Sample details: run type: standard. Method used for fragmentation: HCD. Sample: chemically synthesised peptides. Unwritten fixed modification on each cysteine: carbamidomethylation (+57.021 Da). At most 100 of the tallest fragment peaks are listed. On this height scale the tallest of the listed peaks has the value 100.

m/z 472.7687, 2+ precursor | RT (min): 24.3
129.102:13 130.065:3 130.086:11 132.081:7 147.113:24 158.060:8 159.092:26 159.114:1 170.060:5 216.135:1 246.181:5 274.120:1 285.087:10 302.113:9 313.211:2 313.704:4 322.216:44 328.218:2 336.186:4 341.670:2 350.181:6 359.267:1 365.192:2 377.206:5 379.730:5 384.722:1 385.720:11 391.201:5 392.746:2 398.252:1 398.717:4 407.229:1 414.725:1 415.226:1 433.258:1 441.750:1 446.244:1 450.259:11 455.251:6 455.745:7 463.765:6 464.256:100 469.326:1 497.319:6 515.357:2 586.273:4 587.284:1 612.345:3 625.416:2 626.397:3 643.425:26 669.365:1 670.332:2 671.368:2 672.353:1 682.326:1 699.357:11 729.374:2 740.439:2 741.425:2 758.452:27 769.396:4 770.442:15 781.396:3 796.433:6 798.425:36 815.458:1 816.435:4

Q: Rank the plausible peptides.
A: WDQRLVK
Probability correct: 0.99
Also possible: none

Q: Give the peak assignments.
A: 464.256: prec-NH3++, 322.216: y5++, 798.425: b6+, 758.452: y6+, 159.092: immonium W, 643.425: y5+, 147.113: y1+, 129.102: y1-H2O+, 130.086: y1-NH3+, 699.357: b5+, 302.113: b2+, 497.319: int(QRLV), 350.181: b5++, 463.765: prec-H2O++, 379.730: y6++, 246.181: y2+, 391.201: b6-NH3++, 586.273: b4+, 313.704: y5-NH3++, 781.396: b6-NH3+, 626.397: y5-NH3+, 741.425: y6-NH3+, 740.439: y6-H2O+, 341.670: b5-NH3++, 274.120: a2+, 398.252: int(QRL), 682.326: b5-NH3+, 359.267: y3+